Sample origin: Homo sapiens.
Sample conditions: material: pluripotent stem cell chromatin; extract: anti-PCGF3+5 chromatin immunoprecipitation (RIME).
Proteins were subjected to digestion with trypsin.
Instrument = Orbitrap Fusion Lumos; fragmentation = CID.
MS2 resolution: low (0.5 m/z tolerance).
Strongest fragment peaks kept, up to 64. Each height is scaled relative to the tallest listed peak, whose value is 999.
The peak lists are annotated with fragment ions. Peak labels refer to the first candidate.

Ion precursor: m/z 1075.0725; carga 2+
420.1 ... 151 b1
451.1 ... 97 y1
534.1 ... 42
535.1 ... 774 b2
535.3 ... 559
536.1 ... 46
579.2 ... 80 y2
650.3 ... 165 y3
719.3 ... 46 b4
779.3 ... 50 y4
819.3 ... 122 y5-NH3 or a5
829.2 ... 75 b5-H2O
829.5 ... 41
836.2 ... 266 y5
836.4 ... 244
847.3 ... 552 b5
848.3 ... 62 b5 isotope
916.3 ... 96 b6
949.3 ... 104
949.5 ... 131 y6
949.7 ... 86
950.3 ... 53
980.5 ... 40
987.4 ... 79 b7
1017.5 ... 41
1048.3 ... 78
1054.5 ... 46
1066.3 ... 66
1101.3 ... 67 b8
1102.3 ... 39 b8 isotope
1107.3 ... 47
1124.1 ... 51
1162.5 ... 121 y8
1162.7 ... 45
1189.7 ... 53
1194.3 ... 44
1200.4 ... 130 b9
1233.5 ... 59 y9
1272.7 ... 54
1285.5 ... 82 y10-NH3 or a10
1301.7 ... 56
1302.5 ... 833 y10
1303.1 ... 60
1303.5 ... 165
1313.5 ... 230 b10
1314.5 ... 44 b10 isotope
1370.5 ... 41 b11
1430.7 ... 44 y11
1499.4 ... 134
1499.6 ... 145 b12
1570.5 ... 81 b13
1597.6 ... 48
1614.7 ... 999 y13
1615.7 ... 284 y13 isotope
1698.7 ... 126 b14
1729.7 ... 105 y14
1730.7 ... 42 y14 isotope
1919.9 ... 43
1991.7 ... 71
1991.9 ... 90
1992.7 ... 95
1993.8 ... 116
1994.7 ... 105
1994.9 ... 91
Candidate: (tmtpro)-DDPSQS(-h2o)ANVLGEAQK(tmtpro) (confidence 90%)
Formula: C79[13C]14H151N21[15N]4O32
Calculated monoisotopic mass: 2148.1308 Da
Precursor error: -0.2 ppm
Matched intensity: 69%
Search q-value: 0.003
From protein: Immunoglobulin G-binding protein A (spa, P38507)
Position in protein: 70-84
Organism: Staphylococcus aureus
Order not shown by the fragments: P3-S4